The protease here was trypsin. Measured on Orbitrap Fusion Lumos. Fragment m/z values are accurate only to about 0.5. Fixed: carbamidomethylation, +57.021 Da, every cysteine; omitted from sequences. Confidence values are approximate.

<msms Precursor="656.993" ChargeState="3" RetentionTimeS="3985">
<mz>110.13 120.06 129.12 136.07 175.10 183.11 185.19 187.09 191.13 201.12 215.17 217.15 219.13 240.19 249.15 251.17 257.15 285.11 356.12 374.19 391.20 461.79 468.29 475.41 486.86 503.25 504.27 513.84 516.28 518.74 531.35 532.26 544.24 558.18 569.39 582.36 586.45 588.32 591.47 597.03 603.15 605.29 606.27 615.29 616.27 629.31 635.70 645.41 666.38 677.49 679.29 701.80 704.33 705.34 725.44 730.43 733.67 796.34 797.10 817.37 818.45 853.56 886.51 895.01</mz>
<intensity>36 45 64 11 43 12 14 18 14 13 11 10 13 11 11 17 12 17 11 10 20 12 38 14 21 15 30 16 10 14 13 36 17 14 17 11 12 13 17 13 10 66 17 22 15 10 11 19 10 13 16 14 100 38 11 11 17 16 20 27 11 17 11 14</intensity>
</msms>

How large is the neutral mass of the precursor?
M = (m/z − 1.00728) × 3 = 1967.957 Da.

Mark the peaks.
175.10 = y1, 532.26 = y4, 679.29 = y5, 518.74 = y9 2+, 677.49 = y12 2+, 219.13 = b2, 503.25 = b4, 201.12 = b2-H2O, 191.13 = a2, 110.13 = immonium H, 120.06 = immonium F

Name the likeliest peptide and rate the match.
FAFHITTDGGDKFPLM(+15.99)R - very high, 99%

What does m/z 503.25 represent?
Peak m/z 503.25 -> b4: the first 4 residues (FAFH), charge 1+.